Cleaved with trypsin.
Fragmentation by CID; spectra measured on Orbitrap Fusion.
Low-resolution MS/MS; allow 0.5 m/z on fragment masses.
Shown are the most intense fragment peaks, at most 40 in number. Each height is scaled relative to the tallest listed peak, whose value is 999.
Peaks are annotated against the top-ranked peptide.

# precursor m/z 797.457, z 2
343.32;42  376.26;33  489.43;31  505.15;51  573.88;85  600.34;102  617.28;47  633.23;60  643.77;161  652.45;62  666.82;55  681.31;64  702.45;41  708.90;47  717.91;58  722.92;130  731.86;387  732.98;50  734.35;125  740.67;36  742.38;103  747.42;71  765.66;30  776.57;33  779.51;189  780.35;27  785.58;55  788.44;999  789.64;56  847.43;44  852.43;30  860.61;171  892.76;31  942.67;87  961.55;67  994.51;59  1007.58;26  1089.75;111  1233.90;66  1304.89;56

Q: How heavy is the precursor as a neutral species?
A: 1592.899 Da, obtained as 2 × (m/z − 1.00728).

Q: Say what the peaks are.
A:
505.15	y6+
633.23	y7+ +Q
734.35	y8+ +T
847.43	y9+ +L
994.51	y10+ +F
600.34	b4+
747.42	b5+ +F
860.61	b6+ +L
961.55	b7+ +T
1089.75	b8+ +Q
1304.89	b11+ +GSA
788.44	p-H2O++

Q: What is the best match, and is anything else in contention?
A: {"[+229.1629]-LSGIFLTQGSAGTL": "99%"}

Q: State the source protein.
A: Trehalase (PAPYR_6111, A0ABQ8UFV5), residues 816 to 829.

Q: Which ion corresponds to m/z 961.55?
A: The identity of the m/z 961.55 peak is b7+: the first 7 residues (LSGIFLT), charge 1+.